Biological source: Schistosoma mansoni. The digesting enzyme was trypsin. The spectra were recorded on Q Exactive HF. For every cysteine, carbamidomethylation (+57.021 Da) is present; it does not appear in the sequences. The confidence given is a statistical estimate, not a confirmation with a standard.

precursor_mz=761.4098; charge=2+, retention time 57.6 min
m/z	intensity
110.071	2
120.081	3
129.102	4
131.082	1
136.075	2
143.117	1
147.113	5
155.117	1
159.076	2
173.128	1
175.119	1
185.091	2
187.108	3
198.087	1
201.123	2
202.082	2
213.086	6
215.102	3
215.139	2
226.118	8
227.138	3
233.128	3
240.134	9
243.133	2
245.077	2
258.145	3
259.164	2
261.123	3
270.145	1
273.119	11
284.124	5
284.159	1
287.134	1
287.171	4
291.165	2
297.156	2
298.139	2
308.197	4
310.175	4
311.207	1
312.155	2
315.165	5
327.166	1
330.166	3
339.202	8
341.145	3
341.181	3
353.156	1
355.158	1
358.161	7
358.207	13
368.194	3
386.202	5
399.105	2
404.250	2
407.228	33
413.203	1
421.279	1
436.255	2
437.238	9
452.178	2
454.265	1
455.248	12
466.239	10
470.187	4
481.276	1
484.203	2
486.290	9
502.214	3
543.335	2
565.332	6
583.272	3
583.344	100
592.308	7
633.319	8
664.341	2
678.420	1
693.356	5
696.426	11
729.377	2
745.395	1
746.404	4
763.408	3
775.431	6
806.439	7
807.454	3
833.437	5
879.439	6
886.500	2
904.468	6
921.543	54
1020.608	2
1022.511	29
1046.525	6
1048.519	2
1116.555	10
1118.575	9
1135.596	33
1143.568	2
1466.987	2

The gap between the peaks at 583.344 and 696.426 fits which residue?
Between the peaks lies a gap of 113.082, matching leucine or isoleucine (L/I), for which the residue mass is 113.084.

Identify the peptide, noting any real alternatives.
GSIEDVPQLPPLEK
Conf.: 0.99

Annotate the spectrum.
129.102  y1-H2O
147.113  y1
240.134  b3-H2O
258.145  b3
308.197  LPP internal
312.155  DVP internal
330.166  SIE internal
339.202  PQL internal
358.161  IED internal
421.279  LPPL internal
436.255  PQLP internal
437.238  PPLE internal
484.203  b5-H2O
486.290  y4
502.214  b5
565.332  y5-H2O
583.272  b6-H2O
583.344  y5
678.420  y6-H2O
696.426  y6
807.454  y7-NH3
921.543  y8
1020.608  y9
1116.555  b11-NH3
Another precursor seems to contribute: ASGHLPTVDVSVPDASLGGDLSGK, charge 3, m/z 760.39; its peaks: b2 159.076, y3 291.165, b4 353.156, y4 404.250, b5 466.239, y7 633.319, b7 664.341, y8 746.404, b8 763.408, y9 833.437, y10 904.468